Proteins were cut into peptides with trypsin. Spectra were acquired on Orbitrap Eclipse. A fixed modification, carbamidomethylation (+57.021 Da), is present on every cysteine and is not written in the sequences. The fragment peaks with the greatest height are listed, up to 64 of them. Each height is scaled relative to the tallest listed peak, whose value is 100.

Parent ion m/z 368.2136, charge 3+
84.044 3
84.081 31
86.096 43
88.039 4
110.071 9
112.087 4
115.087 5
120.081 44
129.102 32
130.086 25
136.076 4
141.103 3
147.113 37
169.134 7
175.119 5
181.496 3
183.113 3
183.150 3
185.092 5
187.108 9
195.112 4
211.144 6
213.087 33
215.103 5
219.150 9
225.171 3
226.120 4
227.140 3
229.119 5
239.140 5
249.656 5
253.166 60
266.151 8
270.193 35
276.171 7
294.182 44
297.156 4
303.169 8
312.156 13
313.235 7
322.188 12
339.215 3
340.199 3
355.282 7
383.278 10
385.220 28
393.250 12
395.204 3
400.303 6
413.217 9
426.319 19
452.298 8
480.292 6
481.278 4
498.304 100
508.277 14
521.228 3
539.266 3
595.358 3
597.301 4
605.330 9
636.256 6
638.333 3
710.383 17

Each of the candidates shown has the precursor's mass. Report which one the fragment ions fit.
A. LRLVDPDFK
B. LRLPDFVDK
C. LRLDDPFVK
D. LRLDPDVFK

D

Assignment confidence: almost certain
Peak annotations: 84.081 imm(K-NH3) | 86.096 imm(L/I) | 88.039 imm(D) | 112.087 imm(R-NH3) | 120.081 imm(F) | 129.102 y_1-H2O | 130.086 y_1-NH3 | 147.113 y_1 | 185.092 int DP-CO | 187.108 int DV-CO | 213.087 int DP | 215.103 int DV | 229.119 int LD | 249.656 b_4²⁺ | 253.166 b_2-NH3 | 270.193 b_2 | 276.171 y_2-H2O | 294.182 y_2 | 303.169 y_5²⁺ | 312.156 int PDV | 355.282 a_3 | 383.278 b_3 | 385.220 int RLD | 393.250 y_3 | 480.292 b_4-H2O | 481.278 b_4-NH3 | 498.304 b_4 | 508.277 y_4 | 595.358 b_5 | 605.330 y_5 | 710.383 b_6